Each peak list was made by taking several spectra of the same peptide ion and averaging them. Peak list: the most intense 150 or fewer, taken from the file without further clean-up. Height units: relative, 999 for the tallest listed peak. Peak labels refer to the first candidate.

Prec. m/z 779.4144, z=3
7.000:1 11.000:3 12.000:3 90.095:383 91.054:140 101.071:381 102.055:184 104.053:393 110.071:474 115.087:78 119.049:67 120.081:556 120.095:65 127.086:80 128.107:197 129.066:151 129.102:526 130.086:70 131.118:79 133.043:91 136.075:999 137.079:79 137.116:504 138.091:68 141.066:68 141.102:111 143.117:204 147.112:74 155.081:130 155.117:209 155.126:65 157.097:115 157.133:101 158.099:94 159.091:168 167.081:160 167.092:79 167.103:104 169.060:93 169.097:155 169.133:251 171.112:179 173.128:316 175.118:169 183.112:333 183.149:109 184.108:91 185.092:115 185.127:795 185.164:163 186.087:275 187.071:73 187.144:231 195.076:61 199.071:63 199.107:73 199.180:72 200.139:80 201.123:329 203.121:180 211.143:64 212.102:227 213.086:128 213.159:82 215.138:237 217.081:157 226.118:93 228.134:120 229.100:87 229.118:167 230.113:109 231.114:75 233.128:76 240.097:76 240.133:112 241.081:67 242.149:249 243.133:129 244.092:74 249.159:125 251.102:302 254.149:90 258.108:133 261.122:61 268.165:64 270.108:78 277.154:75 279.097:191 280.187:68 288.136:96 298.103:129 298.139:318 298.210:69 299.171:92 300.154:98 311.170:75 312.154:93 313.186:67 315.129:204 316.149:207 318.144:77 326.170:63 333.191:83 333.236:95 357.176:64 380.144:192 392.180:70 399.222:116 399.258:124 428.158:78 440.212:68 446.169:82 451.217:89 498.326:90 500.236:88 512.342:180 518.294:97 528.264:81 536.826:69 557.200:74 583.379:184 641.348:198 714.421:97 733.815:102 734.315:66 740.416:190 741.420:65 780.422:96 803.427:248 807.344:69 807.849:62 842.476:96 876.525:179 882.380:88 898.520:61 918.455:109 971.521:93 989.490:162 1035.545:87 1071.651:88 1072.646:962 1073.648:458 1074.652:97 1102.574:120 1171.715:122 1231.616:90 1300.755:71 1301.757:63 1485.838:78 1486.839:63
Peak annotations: y1 at 185.13 | y2 at 300.15 | y3 at 399.22 | y4 at 528.26 | y5 at 641.35 | y6 at 740.42 | y7 at 876.53 | y9 at 1072.65 | y9(2+) at 536.83 | y10 at 1171.72 | y11 at 1300.76 | y13 at 1485.84 | b2 at 201.12 | b3 at 316.15 | b2-18 at 183.11 | b3-18 at 298.14 | a2 at 173.13 | int GQE at 315.13 | int EVP at 326.17 | int PVK[Label:13C(6)15N(2)] at 333.24 | int QEV at 357.18 | int TDY at 380.14 | int DYL at 392.18 | int MGQE at 446.17 | immonium Q at 101.07 | immonium E at 102.06 | immonium M at 104.05 | immonium Y at 136.08 | immonium Y iso1 at 137.08 | y6 iso1 at 741.42 | y9 iso1 at 1073.65 | y9 iso2 at 1074.65 | y11 iso1 at 1301.76 | y13 iso1 at 1486.84
Peptide call: VTDYLQMGQEVPVK[Label:13C(6)15N(2)]VLEVDR[Label:13C(6)15N(4)] (99%)
Modifications: a heavy SILAC label on K14 and a heavy SILAC label on R20
Bond coverage: 13 of 19
Protein match: Polyribonucleotide nucleotidyltransferase (pnp, P05055)
Protein's organism: Escherichia coli
Stretches of unproven order: V1-T2, Y4-M7, G8-Q9, P12-V13

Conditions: Species: Escherichia coli. Fragmentation type: HCD.